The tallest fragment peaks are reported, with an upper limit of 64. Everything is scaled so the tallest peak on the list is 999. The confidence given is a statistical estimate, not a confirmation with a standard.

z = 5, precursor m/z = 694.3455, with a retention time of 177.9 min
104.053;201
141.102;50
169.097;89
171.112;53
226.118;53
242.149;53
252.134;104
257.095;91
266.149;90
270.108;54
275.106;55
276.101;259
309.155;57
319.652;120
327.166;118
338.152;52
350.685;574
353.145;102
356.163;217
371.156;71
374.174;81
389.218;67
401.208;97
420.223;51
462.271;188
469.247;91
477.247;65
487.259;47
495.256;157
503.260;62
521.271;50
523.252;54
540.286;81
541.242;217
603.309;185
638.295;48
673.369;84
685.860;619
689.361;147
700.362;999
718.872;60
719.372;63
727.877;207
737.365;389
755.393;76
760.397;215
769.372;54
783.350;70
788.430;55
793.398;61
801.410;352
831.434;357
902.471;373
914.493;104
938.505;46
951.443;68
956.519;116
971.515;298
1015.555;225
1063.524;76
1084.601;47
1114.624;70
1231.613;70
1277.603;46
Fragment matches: y5 at 603.309 | y6 at 700.362 | y6++ at 350.685 | y7 at 801.410 | y7++ at 401.208 | y8 at 914.493 | y9 at 971.515 | y10 at 1084.601 | y14++ at 727.877 | y15++ at 793.398 | b3 at 276.101 | b6 at 541.242 | b7 at 638.295 | b8 at 737.365 | b12 at 1063.524 | b14 at 1231.613 | y14-H2O++ at 718.872 | b4-CH4SO at 309.155 | b6-CH4SO at 477.247 | b8-CH4SO at 673.369 | int PA-CO at 141.102 | int PA at 169.097 | int LG at 171.112 | int PAG at 226.118 | int PPG at 252.134 | int PPA at 266.149 | int PDG at 270.108 | int PAGT at 327.166 | int PDGT at 371.156 | int PAPPG at 420.223 | int PPAPV at 462.271 | int PAGTPA at 495.256 | int PPGPAT at 521.271 | imm(M) at 104.053 | y14-H2O++ 13C at 719.372
Likeliest peptide: GAM(+15.99)PPAPVPAGTPAPPGPATMMPDGTLGLTPPTTER - fairly confident, 90%
Mods: oxidation on M3 | Calculated mass: 3466.6935 Da | Precursor mass error: -0.7 ppm | Matched intensity: 60% | Protein match: Non-POU domain-containing octamer-binding protein (NONO, Q15233) | Protein positions: 399-434 | Taxon: Homo sapiens | Order not fixed by the main ion series: G1-M3, P4-A6, P9-T12, P13-A14, P15-M21, P23-T26, P32-R36

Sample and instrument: The sample originates from Homo sapiens. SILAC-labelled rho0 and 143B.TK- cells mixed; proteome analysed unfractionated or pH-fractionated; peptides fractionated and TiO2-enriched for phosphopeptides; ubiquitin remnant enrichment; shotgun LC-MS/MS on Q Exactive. Recorded for this sample: material: cells; strain: 143B.TK- and its rho0 derivative (mixed); method: SILAC labelling, Q Exactive; silac mix: rho0 cells versus parental 143B.TK- cells. Enzyme: trypsin. Which fragmentation method? HCD.